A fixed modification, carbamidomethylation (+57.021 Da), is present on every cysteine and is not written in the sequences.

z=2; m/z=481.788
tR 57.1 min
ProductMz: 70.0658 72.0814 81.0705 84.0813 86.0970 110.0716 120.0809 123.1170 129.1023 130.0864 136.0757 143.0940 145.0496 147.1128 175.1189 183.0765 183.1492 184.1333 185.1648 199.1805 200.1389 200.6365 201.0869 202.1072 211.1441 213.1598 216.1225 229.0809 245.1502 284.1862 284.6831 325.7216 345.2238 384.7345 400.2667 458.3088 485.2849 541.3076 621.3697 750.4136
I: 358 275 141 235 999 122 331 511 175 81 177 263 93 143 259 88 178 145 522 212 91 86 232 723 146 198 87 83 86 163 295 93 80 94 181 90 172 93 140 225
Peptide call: VLEYLAVR (0.99)
Molecular formula: C45H75N11O12
Share of listed intensity explained: 34%
Bond coverage: 5 of 7
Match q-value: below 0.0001
From protein: Lon protease homolog 2, peroxisomal (Lonp2, Q9DBN5)
Location: 353-360
Precursor neutral mass: 961.561 Da
Fragment ions: 72.0814 = imm(V), 86.0970 = imm(L/I), 136.0757 = imm(Y), 175.1189 = y1+, 185.1648 = a2+, 213.1598 = b2+, 345.2238 = y3+, 458.3088 = y4+, 621.3697 = y5+, 750.4136 = y6+

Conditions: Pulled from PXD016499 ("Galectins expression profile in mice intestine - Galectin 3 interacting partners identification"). The sample was prepared from Mus musculus. Sample conditions: strain: C57BL/6; material: jejunum enterocytes. Protein cleavage by trypsin. Which fragmentation method? HCD.